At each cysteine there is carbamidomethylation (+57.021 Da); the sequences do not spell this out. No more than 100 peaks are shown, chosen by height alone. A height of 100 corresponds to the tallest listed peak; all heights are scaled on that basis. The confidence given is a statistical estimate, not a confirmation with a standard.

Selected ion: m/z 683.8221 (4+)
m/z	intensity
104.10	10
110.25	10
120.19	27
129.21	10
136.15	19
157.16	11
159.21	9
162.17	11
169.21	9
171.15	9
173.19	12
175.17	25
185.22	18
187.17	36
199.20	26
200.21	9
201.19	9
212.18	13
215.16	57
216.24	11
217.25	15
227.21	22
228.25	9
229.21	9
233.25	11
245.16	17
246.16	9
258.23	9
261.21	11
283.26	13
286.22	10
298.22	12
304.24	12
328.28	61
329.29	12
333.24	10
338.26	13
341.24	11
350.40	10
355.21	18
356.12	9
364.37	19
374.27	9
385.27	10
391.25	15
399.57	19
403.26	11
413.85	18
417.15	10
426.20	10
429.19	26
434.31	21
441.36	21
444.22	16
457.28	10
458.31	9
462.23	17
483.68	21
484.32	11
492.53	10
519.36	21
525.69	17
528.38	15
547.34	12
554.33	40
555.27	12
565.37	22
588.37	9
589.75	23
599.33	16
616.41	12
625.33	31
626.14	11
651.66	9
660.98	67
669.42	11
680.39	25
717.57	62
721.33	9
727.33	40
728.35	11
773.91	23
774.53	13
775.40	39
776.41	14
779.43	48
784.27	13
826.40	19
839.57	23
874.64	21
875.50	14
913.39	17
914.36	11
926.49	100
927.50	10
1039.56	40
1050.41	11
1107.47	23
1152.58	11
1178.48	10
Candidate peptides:
1) TMSHAAQVASAMILAAAGHEDDFMTR, probability 99%
Modifications: none
Elemental formula: C114H182N34O38S3
Intensity explained: 36%
Bond coverage: 18 of 25
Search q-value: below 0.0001
Protein: Putative major capsid protein (SPN3US_0075, G5DEG8)
Position in protein: 68-93
Organism: Salmonella phage
Order not shown by the fragments: T1-M2, S3-H4, A9-A11, F23-T25
Matched peaks: 660.98 (y(12)²⁺) | 717.57 (y(13)²⁺) | 215.16 (b(2)-H2O) | 727.33 (b(7)) | 554.33 (y(4)) | 625.33 (y(11)²⁺) | 120.19 (imm F) | 175.17 (y(1)) | 839.57 (y(15)²⁺) | 1107.47 (y(9)) | 773.91 (y(14)²⁺) | 826.40 (b(8)) | 364.37 (b(7)²⁺) | 413.85 (b(8)²⁺) | 913.39 (y(7)) | 599.33 (b(6)) | 528.38 (b(5) or b(11)²⁺) | 784.27 (y(6)) | 555.27 (y(4)+i) | 914.36 (y(7)+i) | 669.42 (y(5)) | 728.35 (b(7)+i) | 1050.41 (y(8)) | 157.16 (y(1)-H2O) | 233.25 (b(2)) | 110.25 (imm H) | 457.28 (b(4) or y(7)²⁺) | 104.10 (imm M) | 1178.48 (y(10)) | 229.21 (b(4)²⁺) | 258.23 (y(2)-H2O)

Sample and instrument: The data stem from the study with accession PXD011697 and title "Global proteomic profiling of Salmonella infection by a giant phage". Sample origin: Salmonella phage SPN3US. Protease used: trypsin. Acquisition instrument: Orbitrap Fusion Lumos. Fragments were measured at unit resolution, so match them within 0.5 m/z.